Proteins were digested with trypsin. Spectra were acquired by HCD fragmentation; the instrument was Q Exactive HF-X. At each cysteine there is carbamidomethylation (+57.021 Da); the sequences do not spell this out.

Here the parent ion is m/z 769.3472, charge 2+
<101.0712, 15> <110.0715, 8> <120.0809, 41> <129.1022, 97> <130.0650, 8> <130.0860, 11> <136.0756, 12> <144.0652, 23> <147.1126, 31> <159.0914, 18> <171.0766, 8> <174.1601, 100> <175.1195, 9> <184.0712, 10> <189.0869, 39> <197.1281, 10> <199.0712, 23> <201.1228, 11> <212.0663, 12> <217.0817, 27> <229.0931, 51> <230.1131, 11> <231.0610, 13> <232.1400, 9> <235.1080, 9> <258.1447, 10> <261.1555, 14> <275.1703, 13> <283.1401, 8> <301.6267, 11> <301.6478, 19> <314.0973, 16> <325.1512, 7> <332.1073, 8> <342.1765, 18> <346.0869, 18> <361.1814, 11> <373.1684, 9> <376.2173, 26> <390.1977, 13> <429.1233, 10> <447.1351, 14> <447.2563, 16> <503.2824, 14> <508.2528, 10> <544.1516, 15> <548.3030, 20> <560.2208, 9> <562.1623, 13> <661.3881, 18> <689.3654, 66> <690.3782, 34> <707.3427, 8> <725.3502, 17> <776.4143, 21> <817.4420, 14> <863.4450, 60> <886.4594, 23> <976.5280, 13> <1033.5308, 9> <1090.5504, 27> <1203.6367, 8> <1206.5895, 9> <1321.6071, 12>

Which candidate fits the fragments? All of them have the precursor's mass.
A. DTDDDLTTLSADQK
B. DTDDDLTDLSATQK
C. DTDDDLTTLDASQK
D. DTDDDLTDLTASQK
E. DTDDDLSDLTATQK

Result: E, DTDDDLSDLTATQK. Count the b and y ions that match: 11 for A, 12 for B, 10 for C, 10 for D and 15 for E.

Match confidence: very high, 99%
Fragment ions: 101.0712 (Q immonium) | 129.1022 (y1-H2O) | 130.0860 (y1-NH3) | 147.1126 (y1) | 189.0869 (a2) | 199.0712 (b2-H2O) | 217.0817 (b2) | 258.1447 (y2-NH3) | 275.1703 (y2) | 314.0973 (b3-H2O) | 332.1073 (b3) | 346.0869 (internal DDD) | 376.2173 (y3) | 429.1233 (b4-H2O) | 447.1351 (b4) | 447.2563 (y4) | 544.1516 (b5-H2O) | 548.3030 (y5) | 562.1623 (b5) | 661.3881 (y6) | 776.4143 (y7) | 863.4450 (y8) | 976.5280 (y9) | 1206.5895 (y11) | 1321.6071 (y12)